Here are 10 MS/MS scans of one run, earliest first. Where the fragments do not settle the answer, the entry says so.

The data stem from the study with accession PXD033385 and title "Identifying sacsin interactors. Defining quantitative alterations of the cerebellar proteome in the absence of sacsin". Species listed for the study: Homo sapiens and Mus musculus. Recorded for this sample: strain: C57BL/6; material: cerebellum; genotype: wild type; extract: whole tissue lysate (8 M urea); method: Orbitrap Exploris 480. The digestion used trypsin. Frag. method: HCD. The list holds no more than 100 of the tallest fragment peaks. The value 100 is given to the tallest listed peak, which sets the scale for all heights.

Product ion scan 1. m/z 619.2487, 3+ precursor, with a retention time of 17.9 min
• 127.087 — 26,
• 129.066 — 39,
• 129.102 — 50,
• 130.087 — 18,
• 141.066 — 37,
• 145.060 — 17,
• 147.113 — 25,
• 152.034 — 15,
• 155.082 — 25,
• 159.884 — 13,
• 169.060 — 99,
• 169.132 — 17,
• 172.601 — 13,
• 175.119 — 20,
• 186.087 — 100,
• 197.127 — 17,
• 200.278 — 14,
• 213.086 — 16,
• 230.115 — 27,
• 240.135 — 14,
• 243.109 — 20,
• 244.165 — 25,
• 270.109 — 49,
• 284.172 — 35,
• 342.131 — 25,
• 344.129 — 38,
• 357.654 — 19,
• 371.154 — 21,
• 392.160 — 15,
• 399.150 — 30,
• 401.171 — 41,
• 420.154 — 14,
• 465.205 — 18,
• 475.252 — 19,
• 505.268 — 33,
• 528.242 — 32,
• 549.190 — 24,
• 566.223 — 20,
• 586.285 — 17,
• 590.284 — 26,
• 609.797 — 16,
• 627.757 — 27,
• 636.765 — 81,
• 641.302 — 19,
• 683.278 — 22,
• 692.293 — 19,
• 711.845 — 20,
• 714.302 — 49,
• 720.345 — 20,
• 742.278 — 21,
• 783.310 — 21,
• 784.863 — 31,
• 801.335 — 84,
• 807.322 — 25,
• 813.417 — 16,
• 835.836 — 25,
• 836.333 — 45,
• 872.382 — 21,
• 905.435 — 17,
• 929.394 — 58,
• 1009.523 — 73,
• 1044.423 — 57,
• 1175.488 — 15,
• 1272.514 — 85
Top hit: GQGPDEPMDGASGEN(deam)EHK [95%]
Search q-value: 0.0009
Protein's organism: Mus musculus
Measured neutral mass: 1854.724 Da
Fragment ions: 127.09: internal GP-CO, 129.07: internal GA, 129.10: y1-H2O, 130.09: y1-NH3, 145.06: internal SG, 147.11: y1, 155.08: internal GP, 169.06: b2-NH3, 186.09: b2, 213.09: internal PD, 243.11: b3, 270.11: internal GPD, 284.17: y2, 342.13: internal PDE, 344.13: internal PMD, 357.65: y6²⁺, 399.15: internal GPDE, 401.17: y7²⁺, 465.21: y9²⁺, 528.24: y4, 566.22: b6-H2O, 627.76: y12-H2O²⁺, 636.77: y12²⁺, 714.30: y6, 801.34: y7, 807.32: y15²⁺, 835.84: y16²⁺, 836.33: y16²⁺ 13C, 872.38: y8, 929.39: y9, 1044.42: y10, 1272.51: y12

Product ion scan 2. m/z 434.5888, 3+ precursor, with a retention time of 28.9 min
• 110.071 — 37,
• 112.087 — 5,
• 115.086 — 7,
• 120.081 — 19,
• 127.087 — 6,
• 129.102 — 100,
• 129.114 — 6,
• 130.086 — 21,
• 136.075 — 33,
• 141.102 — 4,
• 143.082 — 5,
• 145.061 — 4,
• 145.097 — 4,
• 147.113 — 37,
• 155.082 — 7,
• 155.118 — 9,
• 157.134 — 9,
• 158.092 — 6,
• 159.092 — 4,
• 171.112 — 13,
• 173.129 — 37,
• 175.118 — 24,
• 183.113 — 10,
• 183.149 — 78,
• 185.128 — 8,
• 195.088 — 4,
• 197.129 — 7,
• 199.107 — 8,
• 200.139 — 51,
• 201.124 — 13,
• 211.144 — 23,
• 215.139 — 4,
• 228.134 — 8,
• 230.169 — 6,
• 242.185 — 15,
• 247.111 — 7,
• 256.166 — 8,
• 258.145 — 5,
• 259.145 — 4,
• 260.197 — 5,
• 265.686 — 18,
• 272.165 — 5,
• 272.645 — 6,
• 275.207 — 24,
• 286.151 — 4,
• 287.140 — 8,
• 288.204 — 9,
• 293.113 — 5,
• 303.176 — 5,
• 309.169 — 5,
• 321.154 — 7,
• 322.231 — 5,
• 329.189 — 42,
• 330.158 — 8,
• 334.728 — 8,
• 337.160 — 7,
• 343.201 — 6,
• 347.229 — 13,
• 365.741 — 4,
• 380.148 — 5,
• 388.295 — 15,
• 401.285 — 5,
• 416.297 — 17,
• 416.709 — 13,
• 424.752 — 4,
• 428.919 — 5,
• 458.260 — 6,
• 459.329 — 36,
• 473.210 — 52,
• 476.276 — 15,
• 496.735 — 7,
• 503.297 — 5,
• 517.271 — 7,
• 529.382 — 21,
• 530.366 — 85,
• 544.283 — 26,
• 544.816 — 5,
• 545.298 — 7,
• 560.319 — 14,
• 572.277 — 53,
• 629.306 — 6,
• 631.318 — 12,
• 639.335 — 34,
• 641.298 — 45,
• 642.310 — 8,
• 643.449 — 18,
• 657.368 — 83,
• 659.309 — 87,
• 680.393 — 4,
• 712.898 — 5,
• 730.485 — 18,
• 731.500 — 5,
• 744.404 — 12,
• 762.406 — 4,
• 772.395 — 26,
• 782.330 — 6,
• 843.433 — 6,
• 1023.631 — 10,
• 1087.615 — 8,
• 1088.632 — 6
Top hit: no peptide assigned
Measured neutral mass: 1300.745 Da

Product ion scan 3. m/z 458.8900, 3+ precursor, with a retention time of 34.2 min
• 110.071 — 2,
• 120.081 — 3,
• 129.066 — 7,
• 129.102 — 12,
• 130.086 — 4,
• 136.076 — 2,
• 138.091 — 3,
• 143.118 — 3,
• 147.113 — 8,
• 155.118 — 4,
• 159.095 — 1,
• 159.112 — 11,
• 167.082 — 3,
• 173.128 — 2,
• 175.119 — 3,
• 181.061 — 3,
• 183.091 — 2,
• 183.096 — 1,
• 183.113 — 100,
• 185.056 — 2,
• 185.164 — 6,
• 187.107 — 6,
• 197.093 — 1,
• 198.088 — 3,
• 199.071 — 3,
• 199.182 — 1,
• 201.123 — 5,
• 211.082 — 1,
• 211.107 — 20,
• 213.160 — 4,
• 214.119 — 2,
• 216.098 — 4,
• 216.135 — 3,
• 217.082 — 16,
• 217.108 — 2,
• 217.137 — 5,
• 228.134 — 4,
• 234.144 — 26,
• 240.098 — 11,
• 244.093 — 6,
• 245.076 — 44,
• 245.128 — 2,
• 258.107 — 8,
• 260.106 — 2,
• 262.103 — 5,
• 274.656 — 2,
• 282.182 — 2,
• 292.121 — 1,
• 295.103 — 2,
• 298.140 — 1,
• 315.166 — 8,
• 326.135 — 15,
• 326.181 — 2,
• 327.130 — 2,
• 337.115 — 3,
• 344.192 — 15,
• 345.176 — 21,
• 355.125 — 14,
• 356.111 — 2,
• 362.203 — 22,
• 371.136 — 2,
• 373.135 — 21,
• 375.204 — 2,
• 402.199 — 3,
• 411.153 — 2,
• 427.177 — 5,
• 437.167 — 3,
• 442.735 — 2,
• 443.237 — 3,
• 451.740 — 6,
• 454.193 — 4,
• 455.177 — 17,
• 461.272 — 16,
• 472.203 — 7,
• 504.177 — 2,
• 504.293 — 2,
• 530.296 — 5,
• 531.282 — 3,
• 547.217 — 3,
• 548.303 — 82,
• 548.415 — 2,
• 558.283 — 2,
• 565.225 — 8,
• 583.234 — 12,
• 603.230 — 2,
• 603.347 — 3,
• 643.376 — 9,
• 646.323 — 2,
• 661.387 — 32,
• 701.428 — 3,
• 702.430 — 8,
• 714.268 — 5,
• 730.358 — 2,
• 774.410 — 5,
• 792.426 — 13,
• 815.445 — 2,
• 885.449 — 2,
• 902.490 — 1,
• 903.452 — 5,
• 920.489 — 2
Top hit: (pyro)-EVDEQMLSVQSK [75%]
Measured neutral mass: 1373.648 Da
Fragment ions: 129.10: y1-H2O, 130.09: y1-NH3, 147.11: y1, 159.11: internal SV-CO, 173.13: internal LS-CO, 183.11: a2, 187.11: internal SV, 198.09: internal QS-H2O, 201.12: internal LS, 211.11: b2, 216.10: internal QS, 216.14: y2-H2O, 217.08: internal DE-CO, 228.13: internal VQ, 234.14: y2, 240.10: internal EQ-H2O, 245.08: internal DE, 258.11: internal EQ, 260.11: internal QM, 274.66: y5²⁺, 298.14: a3, 315.17: internal SVQ, 326.14: b3, 344.19: y3-H2O, 345.18: y3-NH3, 355.13: internal DEQ-H2O, 362.20: y3, 373.14: internal DEQ, 402.20: internal SVQS, 437.17: b4-H2O, 451.74: y8-H2O²⁺, 455.18: b4, 461.27: y4, 472.20: internal VDEQ, 504.18: internal DEQM, 530.30: y5-H2O, 531.28: y5-NH3, 548.30: y5, 565.23: b5-H2O, 583.23: b5, 643.38: y6-H2O, 661.39: y6, 774.41: y7-H2O, 792.43: y7, 903.45: y8-NH3, 920.49: y8

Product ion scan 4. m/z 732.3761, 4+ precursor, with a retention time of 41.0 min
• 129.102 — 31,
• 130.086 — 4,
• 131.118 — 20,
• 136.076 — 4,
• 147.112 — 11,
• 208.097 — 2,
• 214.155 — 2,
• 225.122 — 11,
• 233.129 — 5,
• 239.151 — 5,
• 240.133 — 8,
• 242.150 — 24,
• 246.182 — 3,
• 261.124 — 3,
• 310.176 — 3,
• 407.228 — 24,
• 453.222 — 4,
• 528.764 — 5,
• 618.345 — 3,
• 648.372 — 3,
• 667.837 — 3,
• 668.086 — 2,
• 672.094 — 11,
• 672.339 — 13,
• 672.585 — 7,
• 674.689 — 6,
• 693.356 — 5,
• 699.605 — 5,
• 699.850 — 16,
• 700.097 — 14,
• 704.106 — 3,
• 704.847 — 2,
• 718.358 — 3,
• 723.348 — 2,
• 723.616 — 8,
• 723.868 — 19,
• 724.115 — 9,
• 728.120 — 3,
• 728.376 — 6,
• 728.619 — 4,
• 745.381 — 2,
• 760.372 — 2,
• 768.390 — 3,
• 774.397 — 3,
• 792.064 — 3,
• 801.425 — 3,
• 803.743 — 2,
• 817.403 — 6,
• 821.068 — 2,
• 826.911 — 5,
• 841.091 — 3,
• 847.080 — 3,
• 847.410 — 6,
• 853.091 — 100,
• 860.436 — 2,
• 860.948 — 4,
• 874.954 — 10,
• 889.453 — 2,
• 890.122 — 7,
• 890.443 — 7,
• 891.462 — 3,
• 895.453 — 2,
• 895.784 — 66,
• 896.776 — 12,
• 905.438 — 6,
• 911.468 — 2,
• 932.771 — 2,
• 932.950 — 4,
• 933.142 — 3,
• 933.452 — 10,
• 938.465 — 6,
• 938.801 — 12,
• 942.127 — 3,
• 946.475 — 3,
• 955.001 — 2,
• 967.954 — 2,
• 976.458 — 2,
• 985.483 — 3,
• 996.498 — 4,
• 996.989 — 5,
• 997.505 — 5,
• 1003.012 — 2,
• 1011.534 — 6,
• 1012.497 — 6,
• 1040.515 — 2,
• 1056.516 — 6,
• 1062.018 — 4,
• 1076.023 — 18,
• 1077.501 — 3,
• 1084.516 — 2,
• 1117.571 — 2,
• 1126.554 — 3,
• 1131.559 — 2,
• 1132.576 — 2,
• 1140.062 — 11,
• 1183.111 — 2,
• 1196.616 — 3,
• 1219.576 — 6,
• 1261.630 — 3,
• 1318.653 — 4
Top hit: LQKPNAAIRDCDRAIEINPDSAQPYK [99%]
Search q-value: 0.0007
Measured neutral mass: 2925.475 Da
Fragment ions: 129.10: y1-H2O, 130.09: y1-NH3, 136.08: imm. Y, 147.11: y1, 214.16: a2, 225.12: b2-NH3, 233.13: internal PY-CO, 242.15: b2, 261.12: internal PY, 310.18: y2, 407.23: y3, 453.22: y8²⁺, 672.09: y24⁴⁺, 672.34: y24⁴⁺ 13C, 672.59: y24⁴⁺ 13C2, 674.69: b18³⁺, 693.36: y6, 704.11: y25⁴⁺, 728.12: precursor-NH3⁴⁺, 728.38: precursor-NH3⁴⁺ 13C, 745.38: b20³⁺, 768.39: b14-NH3²⁺, 774.40: b21³⁺, 801.43: y14²⁺, 853.09: y23³⁺, 889.45: b16-NH3²⁺, 895.78: y24³⁺, 905.44: y8, 938.47: y25³⁺, 938.80: y25³⁺ 13C, 967.95: y17²⁺, 1003.01: b18-NH3²⁺, 1011.53: b18²⁺, 1117.57: b20²⁺, 1132.58: y10, 1196.62: b22²⁺

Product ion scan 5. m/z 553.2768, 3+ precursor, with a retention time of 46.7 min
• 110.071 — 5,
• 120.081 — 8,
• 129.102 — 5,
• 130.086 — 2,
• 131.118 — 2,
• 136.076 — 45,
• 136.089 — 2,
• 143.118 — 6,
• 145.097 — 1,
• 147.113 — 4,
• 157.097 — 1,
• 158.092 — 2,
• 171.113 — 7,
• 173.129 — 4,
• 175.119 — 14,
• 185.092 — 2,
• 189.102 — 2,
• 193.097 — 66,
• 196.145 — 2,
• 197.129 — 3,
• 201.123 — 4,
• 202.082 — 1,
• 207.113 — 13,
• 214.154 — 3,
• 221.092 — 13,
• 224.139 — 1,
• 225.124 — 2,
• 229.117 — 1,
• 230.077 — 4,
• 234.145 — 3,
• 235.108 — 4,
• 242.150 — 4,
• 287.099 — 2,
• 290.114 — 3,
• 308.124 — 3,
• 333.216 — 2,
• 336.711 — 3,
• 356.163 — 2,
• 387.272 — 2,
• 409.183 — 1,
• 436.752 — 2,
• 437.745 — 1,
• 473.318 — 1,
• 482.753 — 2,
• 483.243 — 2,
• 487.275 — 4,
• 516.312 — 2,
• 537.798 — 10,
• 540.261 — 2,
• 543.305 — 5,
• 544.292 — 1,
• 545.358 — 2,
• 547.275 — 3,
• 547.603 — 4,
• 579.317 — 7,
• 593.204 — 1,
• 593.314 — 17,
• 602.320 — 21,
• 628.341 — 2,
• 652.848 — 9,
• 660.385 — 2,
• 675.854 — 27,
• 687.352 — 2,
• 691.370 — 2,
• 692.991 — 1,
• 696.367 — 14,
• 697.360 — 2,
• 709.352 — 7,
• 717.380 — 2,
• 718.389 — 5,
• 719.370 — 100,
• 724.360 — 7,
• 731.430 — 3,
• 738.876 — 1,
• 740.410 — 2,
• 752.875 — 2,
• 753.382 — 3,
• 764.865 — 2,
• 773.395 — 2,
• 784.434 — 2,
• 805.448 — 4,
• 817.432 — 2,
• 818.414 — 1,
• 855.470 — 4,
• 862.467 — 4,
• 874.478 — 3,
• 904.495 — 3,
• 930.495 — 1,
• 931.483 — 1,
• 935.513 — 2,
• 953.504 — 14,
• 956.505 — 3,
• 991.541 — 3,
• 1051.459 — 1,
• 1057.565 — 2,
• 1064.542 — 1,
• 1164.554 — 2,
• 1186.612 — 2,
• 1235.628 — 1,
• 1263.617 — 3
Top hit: GYSFT(fo)TTAEREIVR [90%]
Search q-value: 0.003
Measured neutral mass: 1656.809 Da
Fragment ions: 120.08: imm. F, 136.08: imm. Y, 158.09: y1-NH3, 175.12: y1, 193.10: a2, 207.11: internal SF-CO, 221.09: b2, 235.11: internal SF, 290.11: b3-H2O, 308.12: b3, 336.71: y5²⁺, 387.27: y3, 436.75: y7²⁺, 487.28: y8²⁺, 516.31: y4, 537.80: y9²⁺, 547.28: precursor-H2O³⁺, 547.60: precursor-NH3³⁺, 593.31: y10-H2O²⁺, 602.32: y10²⁺, 675.85: y11²⁺, 719.37: y12²⁺, 784.43: y6-NH3, 855.47: y7-NH3, 1057.57: y9-NH3, 1186.61: y10-NH3

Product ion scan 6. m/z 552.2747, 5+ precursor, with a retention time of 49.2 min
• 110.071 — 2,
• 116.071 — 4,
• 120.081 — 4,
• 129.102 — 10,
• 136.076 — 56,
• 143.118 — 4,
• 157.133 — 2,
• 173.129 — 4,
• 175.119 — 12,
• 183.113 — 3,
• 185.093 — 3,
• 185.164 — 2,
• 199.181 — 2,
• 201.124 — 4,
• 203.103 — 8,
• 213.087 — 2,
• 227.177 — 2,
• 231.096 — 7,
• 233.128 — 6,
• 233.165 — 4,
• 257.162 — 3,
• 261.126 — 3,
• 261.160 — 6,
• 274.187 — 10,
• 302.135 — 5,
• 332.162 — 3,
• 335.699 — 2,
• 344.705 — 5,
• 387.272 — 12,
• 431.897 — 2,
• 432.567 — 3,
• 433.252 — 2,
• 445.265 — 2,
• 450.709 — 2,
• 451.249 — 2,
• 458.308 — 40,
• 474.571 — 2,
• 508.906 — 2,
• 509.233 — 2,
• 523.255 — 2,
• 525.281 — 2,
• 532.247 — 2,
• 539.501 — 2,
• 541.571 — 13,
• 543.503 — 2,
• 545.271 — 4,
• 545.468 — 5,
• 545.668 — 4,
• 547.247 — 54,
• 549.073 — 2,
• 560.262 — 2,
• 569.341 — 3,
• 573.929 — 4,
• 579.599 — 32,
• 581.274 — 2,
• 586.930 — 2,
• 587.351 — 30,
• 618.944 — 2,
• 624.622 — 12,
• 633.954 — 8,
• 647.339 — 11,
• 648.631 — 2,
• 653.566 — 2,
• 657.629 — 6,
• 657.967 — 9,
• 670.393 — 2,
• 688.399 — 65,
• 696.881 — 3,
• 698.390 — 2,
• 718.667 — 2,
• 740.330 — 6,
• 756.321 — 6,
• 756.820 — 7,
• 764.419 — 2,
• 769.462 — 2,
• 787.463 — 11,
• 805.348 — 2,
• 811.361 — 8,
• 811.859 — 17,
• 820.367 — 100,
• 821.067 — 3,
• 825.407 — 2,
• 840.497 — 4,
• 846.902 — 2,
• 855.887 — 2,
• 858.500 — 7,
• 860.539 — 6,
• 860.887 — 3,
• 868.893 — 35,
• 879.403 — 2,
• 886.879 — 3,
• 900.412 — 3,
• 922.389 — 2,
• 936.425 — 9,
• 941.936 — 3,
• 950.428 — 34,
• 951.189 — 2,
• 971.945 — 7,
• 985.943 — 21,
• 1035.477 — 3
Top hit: KGYFEDRRPSANCDPYAVTEAIVR [99%]
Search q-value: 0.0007
Measured neutral mass: 2756.337 Da
Fragment ions: 120.08: imm. F, 136.08: imm. Y, 173.13: internal VT-CO, 175.12: y1, 183.11: internal VT-H2O, 185.09: internal PS, 201.12: internal VT, 203.10: internal TE-CO, 213.09: internal DP, 231.10: internal TE, 233.13: internal PY-CO, 257.16: y2-NH3, 261.13: internal PY, 274.19: y2, 302.14: internal TEA, 332.16: b3-NH3, 335.70: y6-H2O²⁺, 344.71: y6²⁺, 387.27: y3, 458.31: y4, 474.57: b12³⁺, 508.91: b13³⁺, 547.25: b14³⁺, 569.34: y5-H2O, 579.60: b15³⁺, 587.35: y5, 633.95: b16³⁺, 657.63: b17³⁺, 657.97: b17³⁺ 13C, 670.39: y6-H2O, 688.40: y6, 740.33: b6, 769.46: y7-H2O, 787.46: y7, 811.36: b14-H2O²⁺, 811.86: b14-NH3²⁺, 820.37: b14²⁺, 840.50: y8-H2O, 858.50: y8, 868.89: b15²⁺, 879.40: b7-NH3, 950.43: b16²⁺, 985.94: b17²⁺, 1035.48: b18²⁺

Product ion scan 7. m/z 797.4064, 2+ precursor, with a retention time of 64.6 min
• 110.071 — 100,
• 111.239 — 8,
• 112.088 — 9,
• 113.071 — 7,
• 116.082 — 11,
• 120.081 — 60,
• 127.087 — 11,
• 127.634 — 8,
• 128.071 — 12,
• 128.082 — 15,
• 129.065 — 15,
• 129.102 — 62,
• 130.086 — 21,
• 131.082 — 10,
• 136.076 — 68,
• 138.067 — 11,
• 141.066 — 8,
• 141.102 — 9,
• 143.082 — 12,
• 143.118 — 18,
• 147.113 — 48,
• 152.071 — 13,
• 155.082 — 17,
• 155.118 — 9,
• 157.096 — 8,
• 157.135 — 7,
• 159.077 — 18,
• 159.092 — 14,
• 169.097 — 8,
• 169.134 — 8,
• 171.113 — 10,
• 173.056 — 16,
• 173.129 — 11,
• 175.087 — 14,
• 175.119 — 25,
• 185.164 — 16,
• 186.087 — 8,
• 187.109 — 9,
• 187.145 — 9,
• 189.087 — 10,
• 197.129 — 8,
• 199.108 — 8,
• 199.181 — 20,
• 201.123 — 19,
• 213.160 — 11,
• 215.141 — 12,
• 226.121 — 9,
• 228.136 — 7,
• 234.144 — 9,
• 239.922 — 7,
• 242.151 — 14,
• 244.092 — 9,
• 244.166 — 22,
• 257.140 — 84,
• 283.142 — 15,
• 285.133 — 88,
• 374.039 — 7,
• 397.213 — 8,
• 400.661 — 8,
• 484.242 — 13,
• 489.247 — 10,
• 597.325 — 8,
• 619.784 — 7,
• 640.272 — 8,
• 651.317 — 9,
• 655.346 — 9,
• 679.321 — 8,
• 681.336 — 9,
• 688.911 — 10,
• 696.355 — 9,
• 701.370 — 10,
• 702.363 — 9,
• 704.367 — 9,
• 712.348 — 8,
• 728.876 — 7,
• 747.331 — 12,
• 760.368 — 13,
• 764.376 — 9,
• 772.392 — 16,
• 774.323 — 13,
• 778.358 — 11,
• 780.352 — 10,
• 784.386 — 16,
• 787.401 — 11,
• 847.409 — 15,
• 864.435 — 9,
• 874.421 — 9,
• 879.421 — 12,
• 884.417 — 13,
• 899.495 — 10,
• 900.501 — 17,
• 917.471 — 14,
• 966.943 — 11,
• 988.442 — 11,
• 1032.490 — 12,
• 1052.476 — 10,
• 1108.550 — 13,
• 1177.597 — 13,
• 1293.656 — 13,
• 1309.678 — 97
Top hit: HFPSVNW(ox)LISYSK [55%]; alternatively HFP(ox)SVNWLISYSK [15%]
The site of the modification is ambiguous.
Measured neutral mass: 1592.798 Da
Fragment ions (top candidate): 110.07: imm. H, 120.08: imm. F, 129.10: y1-H2O, 130.09: y1-NH3, 136.08: imm. Y, 147.11: y1, 159.09: imm. W, 234.14: y2, 257.14: a2, 285.13: b2, 397.21: y3, 484.24: y4, 597.33: y5, 655.35: y11²⁺, 728.88: y12²⁺, 884.42: b7, 1108.55: y9-NH3, 1309.68: y11

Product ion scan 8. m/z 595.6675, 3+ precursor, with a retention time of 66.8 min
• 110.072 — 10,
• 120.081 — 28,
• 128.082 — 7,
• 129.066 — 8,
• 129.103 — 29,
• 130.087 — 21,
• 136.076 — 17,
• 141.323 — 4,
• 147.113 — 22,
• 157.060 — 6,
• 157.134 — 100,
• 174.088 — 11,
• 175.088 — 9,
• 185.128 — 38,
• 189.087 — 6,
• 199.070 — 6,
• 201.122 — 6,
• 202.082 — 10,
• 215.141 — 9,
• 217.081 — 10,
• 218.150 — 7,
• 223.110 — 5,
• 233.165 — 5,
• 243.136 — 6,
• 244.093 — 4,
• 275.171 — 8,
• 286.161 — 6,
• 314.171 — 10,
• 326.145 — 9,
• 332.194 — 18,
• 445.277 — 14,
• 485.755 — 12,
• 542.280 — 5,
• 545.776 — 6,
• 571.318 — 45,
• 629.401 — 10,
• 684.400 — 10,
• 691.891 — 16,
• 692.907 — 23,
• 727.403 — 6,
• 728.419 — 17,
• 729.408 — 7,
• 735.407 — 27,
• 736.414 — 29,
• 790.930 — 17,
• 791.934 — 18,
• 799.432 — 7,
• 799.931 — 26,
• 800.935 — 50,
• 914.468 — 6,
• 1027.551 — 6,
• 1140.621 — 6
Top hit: ALESP(ox)ERPFLAILGGAK [35%]; alternatively ALESPERP(ox)FLAILGGAK [35%]
The site of the modification is ambiguous.
Measured neutral mass: 1783.981 Da
Fragment ions (top candidate): 120.08: imm. F, 129.07: internal GA, 129.10: y1-H2O, 130.09: y1-NH3, 147.11: y1, 157.13: a2, 185.13: b2, 189.09: internal ES-CO, 199.07: internal ES-H2O, 201.12: y2-NH3, 215.14: internal LE-CO, 217.08: internal ES, 218.15: y2, 243.14: internal LE, 275.17: y3, 314.17: b3, 332.19: y4, 445.28: y5, 629.40: y7, 692.91: y13²⁺, 727.40: b13²⁺, 736.41: y14²⁺, 791.93: y15-H2O²⁺, 800.94: y15²⁺

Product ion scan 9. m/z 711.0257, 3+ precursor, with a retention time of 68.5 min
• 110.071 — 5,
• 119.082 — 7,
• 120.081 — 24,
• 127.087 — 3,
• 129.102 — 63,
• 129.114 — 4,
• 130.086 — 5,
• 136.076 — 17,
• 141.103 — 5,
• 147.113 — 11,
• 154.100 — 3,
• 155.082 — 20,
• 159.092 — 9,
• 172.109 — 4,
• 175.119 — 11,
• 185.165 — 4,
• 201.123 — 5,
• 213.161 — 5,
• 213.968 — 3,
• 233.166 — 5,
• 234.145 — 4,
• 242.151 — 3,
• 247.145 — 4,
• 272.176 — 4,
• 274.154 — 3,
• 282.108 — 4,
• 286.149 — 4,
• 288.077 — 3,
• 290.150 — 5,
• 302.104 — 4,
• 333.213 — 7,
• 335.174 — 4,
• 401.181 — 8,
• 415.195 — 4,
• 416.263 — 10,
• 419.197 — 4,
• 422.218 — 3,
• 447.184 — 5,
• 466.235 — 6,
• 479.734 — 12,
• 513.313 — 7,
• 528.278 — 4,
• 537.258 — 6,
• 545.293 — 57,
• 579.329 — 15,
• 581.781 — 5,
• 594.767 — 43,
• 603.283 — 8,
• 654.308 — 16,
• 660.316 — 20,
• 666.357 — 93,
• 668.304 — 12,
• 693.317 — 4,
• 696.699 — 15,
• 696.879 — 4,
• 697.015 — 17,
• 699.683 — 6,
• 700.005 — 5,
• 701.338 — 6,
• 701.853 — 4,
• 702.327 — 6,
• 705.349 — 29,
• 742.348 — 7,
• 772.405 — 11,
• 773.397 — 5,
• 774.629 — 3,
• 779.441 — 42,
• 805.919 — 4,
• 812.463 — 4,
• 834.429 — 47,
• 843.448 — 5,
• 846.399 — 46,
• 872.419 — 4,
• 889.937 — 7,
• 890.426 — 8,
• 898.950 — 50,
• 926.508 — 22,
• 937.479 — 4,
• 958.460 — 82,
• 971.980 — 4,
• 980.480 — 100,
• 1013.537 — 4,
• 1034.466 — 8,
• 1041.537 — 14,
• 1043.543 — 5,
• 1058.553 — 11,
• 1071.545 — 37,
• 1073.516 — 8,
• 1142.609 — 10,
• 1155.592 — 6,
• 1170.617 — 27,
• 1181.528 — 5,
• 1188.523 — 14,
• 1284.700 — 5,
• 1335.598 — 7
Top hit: (carb)-KYEGGRELNDFISYLQR [90%]
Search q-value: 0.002
Protein's organism: Mus musculus
Measured neutral mass: 2130.055 Da
Fragment ions: 120.08: imm. F, 129.11: imm. R, 136.08: imm. Y, 172.11: b1, 175.12: y1, 201.12: internal IS, 242.15: internal LQ, 286.15: y2-NH3, 335.17: b2, 416.26: y3, 447.18: b3-NH3, 479.73: b8-H2O²⁺, 537.26: b9-NH3²⁺, 579.33: y4, 594.77: b10-NH3²⁺, 603.28: b10²⁺, 666.36: y5, 668.30: b11-NH3²⁺, 705.35: precursor-NH3³⁺, 779.44: y6, 805.92: y13²⁺, 834.43: y14²⁺, 889.94: y15-H2O²⁺, 890.43: y15-NH3²⁺, 898.95: y15²⁺, 926.51: y7, 971.98: y16-NH3²⁺, 980.48: y16²⁺, 1041.54: y8, 1073.52: b9-NH3, 1155.59: y9, 1188.52: b10-NH3, 1335.60: b11-NH3

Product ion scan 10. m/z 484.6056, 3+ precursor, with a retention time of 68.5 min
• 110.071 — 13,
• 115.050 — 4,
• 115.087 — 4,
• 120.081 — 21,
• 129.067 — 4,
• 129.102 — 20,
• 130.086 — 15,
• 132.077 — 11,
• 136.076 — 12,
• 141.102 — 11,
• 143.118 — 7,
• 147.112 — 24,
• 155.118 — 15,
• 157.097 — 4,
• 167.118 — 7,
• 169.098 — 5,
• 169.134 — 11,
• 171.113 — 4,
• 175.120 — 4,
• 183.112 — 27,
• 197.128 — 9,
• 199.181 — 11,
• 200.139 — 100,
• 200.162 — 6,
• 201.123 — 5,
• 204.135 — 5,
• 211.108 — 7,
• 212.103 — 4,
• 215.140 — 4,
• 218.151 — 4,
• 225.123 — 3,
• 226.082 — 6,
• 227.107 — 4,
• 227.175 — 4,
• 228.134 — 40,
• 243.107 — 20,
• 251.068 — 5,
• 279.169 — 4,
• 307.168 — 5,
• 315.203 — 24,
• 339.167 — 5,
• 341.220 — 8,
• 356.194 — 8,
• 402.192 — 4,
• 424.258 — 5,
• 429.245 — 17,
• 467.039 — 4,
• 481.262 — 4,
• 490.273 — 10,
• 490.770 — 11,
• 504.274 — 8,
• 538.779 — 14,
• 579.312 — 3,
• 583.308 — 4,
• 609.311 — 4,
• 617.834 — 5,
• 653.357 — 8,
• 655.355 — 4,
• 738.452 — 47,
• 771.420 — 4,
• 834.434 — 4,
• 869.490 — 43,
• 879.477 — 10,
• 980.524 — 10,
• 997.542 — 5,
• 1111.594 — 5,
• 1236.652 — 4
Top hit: NLINQMLT(-h2o)INPAK [85%]
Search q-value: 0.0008
Measured neutral mass: 1450.795 Da
Fragment ions: 129.10: y1-H2O, 130.09: y1-NH3, 141.10: internal PA-CO, 147.11: y1, 169.10: internal PA, 169.13: internal LT(-h2o)-CO, 197.13: internal LT(-h2o), 199.18: internal LI-CO, 200.14: a2, 201.12: y2-NH3, 211.11: b2-NH3, 212.10: internal NP, 218.15: y2, 227.18: internal LI, 228.13: b2, 243.11: internal NQ, 315.20: y3, 341.22: b3, 356.19: internal INQ, 424.26: internal LT(-h2o)IN, 429.25: y4, 490.27: y9-H2O²⁺, 490.77: y9-NH3²⁺, 738.45: y7, 869.49: y8, 980.52: y9-NH3, 997.54: y9, 1111.59: y10